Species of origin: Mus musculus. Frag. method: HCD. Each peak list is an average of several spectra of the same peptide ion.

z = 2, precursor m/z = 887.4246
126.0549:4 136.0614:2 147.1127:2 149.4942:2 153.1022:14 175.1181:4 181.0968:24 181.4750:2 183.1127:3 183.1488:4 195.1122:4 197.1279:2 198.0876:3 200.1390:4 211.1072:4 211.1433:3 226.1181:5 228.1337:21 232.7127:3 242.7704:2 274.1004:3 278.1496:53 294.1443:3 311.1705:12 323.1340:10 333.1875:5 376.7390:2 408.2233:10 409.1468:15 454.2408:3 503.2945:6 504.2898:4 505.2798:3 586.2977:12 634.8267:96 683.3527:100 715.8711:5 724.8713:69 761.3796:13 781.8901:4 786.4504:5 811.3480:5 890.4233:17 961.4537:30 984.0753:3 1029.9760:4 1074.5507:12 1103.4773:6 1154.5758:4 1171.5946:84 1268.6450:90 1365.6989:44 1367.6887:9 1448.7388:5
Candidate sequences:
#1 LNT[Phospho]PPPLAEEEGLASR	99%
PTMs: phosphorylation on T3
Elemental formula: C73H121N20O29P
Calculated monoisotopic mass: 1772.8346 Da
Backbone bonds with an ion: 11 of 15
Protein match: Ankyrin-1 (Ank1, Q02357)
Location: 955-970
Taxon: Mus musculus
Order not shown by the fragments: L1-N2, G12-L13, A14-S15
Identified fragments: 175.1181 -> y1, 333.1875 -> y3, 503.2945 -> y5, 761.3796 -> y7, 890.4233 -> y8, 961.4537 -> y9, 1074.5507 -> y10, 1171.5946 -> y11, 586.2977 -> y11^2, 1268.6450 -> y12, 634.8267 -> y12^2, 1365.6989 -> y13, 683.3527 -> y13^2, 228.1337 -> b2, 409.1468 -> b3, 1154.5758 -> y11-NH3, 1448.7388 -> y14-H3PO4, 724.8713 -> y14-H3PO4^2, 781.8901 -> y15-H3PO4^2, 211.1072 -> b2-NH3, 311.1705 -> b3-H3PO4, 408.2233 -> b4-H3PO4, 505.2798 -> b5-H3PO4, 786.4504 -> b8-H3PO4, 200.1390 -> a2, 183.1488 -> internal PL-CO, 195.1122 -> internal PP, 211.1433 -> internal PL, 504.2898 -> y5 iso1